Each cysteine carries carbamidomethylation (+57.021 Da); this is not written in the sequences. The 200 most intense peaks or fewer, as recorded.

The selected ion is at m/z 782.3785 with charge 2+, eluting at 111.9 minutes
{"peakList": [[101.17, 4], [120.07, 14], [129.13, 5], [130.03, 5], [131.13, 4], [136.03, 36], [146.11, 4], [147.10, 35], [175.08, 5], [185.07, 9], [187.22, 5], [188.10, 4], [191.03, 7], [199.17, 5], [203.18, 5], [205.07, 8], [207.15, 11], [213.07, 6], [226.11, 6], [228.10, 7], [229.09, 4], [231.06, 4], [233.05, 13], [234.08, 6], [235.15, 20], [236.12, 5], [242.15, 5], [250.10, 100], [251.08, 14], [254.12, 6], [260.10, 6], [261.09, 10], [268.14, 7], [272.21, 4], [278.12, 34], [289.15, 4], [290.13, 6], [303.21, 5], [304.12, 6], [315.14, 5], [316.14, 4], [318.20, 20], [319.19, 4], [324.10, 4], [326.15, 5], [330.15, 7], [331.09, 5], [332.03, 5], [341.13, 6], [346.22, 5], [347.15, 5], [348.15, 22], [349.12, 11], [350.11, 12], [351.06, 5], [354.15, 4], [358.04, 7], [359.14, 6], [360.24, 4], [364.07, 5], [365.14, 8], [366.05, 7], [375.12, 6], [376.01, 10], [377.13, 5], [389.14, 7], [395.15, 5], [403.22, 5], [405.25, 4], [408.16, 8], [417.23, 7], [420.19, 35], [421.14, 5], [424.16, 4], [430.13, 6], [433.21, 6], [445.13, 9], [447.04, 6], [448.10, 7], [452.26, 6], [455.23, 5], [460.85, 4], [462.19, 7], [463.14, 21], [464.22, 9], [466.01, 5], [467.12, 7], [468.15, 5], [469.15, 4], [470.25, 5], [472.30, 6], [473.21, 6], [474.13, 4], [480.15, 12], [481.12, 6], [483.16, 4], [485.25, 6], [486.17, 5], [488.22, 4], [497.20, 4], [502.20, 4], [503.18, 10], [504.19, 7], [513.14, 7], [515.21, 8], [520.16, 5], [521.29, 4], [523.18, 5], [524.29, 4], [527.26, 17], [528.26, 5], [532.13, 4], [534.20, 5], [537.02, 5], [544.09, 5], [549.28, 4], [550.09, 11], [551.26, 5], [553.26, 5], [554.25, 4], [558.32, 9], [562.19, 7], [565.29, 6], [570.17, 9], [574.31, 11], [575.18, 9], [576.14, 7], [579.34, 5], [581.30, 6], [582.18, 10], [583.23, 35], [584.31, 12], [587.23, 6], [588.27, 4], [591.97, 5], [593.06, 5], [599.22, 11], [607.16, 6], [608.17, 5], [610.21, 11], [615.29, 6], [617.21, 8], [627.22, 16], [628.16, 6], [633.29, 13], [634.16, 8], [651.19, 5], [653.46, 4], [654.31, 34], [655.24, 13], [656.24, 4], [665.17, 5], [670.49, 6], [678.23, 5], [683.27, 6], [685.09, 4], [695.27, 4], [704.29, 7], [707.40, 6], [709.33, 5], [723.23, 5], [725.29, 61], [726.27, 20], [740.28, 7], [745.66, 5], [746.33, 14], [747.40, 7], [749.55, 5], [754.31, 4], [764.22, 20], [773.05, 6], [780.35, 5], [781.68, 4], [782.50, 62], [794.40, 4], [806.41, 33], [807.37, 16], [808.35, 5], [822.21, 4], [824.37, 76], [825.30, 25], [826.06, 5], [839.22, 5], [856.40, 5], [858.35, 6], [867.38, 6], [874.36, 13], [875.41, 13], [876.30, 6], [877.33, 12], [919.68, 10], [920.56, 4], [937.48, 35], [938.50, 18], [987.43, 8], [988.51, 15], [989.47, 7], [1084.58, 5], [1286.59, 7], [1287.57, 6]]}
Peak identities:
immonium F 120.07
immonium Y 136.03
y1 147.10
y2-H2O 242.15
a2 250.10
b2-NH3 261.09
b2 278.12
b3-H2O 347.15
b3-NH3 348.15
b3 365.14
y3-NH3 403.22
y3 420.19
y3 iso1 421.14
b4-H2O 462.19
b4-NH3 463.14
b4-NH3 iso1 464.22
b4 480.15
y4-H2O 565.29
y4 583.23
y4 iso1 584.31
a5 599.22
b5-NH3 610.21
b5 627.22
b5 iso1 628.16
y5 654.31
y5 iso1 655.24
b6-NH3 723.23
y6 725.29
y6 iso1 726.27
b6 740.28
y7 824.37
y7 iso1 825.30
y8 937.48
y8 iso1 938.50
y9 1084.58
Candidates, best first:
* NYSDFIVAAYCLK	0.99
Modifications: only the fixed ones | Calculated monoisotopic mass: 1562.7439 Da | Mass error: -0.9 ppm | Matched intensity: 39% | Source protein: NACHT, LRR and PYD domains-containing protein 4F (Nlrp4f, Q66X05)

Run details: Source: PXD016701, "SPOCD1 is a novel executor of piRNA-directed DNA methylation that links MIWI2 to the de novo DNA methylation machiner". Material from Mus musculus was analysed. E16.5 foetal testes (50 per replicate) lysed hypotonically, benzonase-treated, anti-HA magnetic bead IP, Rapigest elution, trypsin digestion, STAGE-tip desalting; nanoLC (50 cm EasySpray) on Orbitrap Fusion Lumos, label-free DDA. The proteins were cleaved with trypsin. Instrument = Orbitrap Fusion Lumos; fragmentation = HCD. Fragment masses are of low resolution, good to about 0.5 m/z.